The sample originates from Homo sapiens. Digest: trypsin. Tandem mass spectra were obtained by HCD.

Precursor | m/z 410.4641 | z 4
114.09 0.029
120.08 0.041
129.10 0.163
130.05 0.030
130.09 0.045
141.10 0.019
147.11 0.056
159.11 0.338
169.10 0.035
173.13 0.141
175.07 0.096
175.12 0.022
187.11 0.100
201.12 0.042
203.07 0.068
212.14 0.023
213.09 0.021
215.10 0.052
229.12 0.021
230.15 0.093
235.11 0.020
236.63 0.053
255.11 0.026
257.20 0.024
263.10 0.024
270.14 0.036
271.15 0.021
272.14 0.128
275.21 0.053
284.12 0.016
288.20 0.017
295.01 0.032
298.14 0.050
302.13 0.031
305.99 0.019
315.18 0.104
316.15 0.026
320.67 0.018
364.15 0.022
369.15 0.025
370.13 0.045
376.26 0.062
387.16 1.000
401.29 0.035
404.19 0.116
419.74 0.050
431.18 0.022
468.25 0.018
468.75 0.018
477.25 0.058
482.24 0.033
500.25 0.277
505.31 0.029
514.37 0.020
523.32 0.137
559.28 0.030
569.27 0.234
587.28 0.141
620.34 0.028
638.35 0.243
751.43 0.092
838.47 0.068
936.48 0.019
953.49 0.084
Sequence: RDDISVDSLDFTKK, near certain
Calculated monoisotopic mass: 1637.8261 Da
Matched intensity: 88%
Bonds covered: 12 of 13
Taxon: Homo sapiens
Residues whose order the peaks leave open: R1-D2
Annotation: {"387.16": "b3", "159.11": "int SV-CO", "500.25": "b4", "638.35": "y5", "569.27": "b5-H2O", "129.10": "y1-H2O", "173.13": "int IS-CO", "587.28": "b5", "523.32": "y4", "272.14": "b2", "187.11": "int SV", "175.07": "int DS-CO", "230.15": "int TK", "751.43": "y6", "953.49": "y8", "203.07": "int DS", "838.47": "y7", "376.26": "y3", "477.25": "y8++", "147.11": "y1", "275.21": "y2", "215.10": "int VD", "298.14": "int DIS-H2O", "419.74": "y7++", "370.13": "b3-NH3", "130.09": "y1-NH3", "201.12": "int IS", "120.08": "Imm-F", "169.10": "int SV-H2O", "482.24": "b4-H2O", "302.13": "int SVD", "559.28": "a5", "505.31": "y4-H2O", "620.34": "y5-H2O", "316.15": "int DIS", "255.11": "b2-NH3", "369.15": "b3-H2O", "263.10": "int DF", "257.20": "y2-H2O", "212.14": "int TK-H2O", "431.18": "int DDIS", "364.15": "int DFT", "229.12": "int DI", "235.11": "int DF-CO", "468.75": "y8-H2O++ isotope", "468.25": "y8-H2O++", "284.12": "int SVD-H2O"}